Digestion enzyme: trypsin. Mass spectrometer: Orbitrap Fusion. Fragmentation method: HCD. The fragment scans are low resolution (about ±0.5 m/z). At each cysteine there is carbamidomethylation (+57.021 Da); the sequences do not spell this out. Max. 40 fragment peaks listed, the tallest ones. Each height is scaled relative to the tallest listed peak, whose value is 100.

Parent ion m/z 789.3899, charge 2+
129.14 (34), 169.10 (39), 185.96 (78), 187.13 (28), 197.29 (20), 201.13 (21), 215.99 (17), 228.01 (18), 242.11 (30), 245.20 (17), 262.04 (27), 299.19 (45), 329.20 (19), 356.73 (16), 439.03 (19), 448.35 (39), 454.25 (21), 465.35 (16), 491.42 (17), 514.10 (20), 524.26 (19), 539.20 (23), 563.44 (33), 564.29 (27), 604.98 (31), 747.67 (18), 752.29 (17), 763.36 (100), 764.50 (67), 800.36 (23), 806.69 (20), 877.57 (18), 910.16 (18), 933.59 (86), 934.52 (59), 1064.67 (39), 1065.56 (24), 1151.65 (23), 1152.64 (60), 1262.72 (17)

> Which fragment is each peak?
mz,ion
763.36,y6
933.59,y8
185.96,b2
934.52,y8 iso1
299.19,b3
169.10,b2-NH3
448.35,y3
1064.67,y9
563.44,y4
262.04,y2
1065.56,y9 iso1
1151.65,y10
514.10,b5
439.03,y7²⁺
245.20,y2-NH3
1262.72,y11-NH3

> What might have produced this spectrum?
GQLQSMGLSLDWSR
Match probability: 0.99

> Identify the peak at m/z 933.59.
Identity of m/z 933.59: y8 - the last 8 residues (GLSLDWSR), charge 1+.